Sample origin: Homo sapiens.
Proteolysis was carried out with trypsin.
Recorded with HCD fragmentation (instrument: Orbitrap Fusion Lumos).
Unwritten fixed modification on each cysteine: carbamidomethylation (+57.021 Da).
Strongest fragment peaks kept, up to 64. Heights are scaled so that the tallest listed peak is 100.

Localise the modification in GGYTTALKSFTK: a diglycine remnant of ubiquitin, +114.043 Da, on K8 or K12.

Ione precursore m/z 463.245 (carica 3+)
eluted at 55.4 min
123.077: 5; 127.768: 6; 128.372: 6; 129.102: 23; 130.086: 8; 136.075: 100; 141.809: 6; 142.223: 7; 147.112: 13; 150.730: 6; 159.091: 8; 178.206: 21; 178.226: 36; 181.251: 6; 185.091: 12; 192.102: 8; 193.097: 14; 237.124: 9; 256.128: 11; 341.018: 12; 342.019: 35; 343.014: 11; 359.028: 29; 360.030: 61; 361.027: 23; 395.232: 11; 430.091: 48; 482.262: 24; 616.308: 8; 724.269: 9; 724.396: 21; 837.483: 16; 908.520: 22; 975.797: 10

Compatible with y1 at 147.112, y3 at 395.232 and y4 at 482.262: K8. Not compatible: K12. The location is K8: GGYTTALK(gg)SFTK.

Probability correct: 0.99
Ions assigned: 147.112 y1 | 395.232 y3 | 482.262 y4 | 724.396 y5 | 837.483 y6 | 908.520 y7 | 129.102 y1-H2O | 130.086 y1-NH3 | 136.075 imm(Y)